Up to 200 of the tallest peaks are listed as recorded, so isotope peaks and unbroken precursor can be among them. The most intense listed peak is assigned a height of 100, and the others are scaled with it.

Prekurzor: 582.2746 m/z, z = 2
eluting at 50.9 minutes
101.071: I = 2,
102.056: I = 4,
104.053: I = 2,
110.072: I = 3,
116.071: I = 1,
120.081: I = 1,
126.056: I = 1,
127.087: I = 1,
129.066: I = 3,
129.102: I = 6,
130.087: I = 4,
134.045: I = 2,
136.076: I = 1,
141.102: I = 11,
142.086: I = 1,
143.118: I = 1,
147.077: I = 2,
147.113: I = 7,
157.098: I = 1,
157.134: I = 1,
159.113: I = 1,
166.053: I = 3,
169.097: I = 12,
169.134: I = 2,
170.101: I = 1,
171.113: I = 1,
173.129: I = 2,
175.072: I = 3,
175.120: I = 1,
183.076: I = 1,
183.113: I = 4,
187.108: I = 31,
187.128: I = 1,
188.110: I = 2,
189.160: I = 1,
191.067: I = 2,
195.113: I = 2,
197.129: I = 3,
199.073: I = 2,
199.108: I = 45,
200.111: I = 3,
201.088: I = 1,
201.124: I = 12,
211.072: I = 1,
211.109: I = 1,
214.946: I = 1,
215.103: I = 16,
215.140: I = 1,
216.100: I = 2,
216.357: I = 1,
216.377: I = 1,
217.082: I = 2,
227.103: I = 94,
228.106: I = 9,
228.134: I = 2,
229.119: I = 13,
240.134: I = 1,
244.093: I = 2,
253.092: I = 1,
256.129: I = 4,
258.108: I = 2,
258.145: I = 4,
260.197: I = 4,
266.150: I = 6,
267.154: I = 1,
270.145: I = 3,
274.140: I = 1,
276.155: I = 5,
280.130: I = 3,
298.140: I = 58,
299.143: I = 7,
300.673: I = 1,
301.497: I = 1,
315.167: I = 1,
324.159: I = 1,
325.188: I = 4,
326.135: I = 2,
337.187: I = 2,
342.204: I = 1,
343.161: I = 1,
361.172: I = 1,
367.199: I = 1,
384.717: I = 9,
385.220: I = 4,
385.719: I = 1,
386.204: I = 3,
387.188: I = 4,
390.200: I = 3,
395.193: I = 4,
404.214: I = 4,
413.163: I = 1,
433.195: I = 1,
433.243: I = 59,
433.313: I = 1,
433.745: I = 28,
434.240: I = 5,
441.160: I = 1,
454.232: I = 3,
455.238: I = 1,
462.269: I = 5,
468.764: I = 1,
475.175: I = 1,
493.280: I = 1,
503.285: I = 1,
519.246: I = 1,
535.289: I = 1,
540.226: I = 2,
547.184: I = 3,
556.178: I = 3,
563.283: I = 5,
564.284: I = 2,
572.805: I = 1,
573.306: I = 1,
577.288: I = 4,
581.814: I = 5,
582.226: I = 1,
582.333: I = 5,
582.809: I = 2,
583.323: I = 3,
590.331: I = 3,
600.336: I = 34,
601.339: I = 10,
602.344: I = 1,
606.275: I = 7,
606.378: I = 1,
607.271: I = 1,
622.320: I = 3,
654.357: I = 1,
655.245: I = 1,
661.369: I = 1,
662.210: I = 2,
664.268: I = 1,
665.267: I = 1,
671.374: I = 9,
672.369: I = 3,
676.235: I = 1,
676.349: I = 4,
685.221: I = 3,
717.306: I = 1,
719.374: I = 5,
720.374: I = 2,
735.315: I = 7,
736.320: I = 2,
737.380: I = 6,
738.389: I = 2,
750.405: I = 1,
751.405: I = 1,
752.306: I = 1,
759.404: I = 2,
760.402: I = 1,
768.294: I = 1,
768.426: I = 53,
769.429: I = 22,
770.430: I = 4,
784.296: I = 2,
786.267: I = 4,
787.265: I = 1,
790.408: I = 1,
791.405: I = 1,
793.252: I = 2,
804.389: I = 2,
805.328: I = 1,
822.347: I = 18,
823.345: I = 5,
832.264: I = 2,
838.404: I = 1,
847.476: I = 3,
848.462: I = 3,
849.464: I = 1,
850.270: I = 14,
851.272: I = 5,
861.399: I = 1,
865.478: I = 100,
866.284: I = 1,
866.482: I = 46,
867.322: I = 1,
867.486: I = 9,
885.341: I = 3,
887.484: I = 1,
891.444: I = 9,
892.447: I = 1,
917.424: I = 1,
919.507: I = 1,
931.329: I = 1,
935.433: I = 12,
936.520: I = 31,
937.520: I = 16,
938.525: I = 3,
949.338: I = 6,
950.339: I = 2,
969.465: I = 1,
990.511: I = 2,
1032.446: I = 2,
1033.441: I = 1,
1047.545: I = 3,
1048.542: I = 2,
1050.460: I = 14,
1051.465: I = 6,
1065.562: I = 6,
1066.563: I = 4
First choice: IDLSESENEK
Match confidence: good, 90%
Next best: -
Formula: C47H78N12O22
Theoretical neutral mass: 1162.5354 Da
Backbone bonds with an ion: 9 of 9
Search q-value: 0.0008
Precursor neutral mass: 1162.535 Da
Order not shown by the fragments: none
Marked peaks: {"102.056": "imm(E)", "129.102": "y1-H2O", "130.087": "y1-NH3", "147.113": "y1", "201.124": "a2", "211.109": "b2-H2O", "229.119": "b2", "258.145": "y2-H2O", "276.155": "y2", "342.204": "b3", "390.200": "y3", "519.246": "y4", "606.275": "y5", "717.306": "y6-H2O", "735.315": "y6", "736.320": "y6 iso1", "805.328": "y7-NH3", "822.347": "y7", "823.345": "y7 iso1", "917.424": "y8-H2O", "935.433": "y8", "1032.446": "y9-H2O", "1033.441": "y9-H2O iso1", "1050.460": "y9", "1051.465": "y9 iso1"}

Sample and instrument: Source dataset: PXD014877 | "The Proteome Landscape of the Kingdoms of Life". Sample details: organism: Gallus gallus; fraction: high-pH fraction 7. Digestion: trypsin. Spectra were acquired by HCD fragmentation; the instrument was Q Exactive.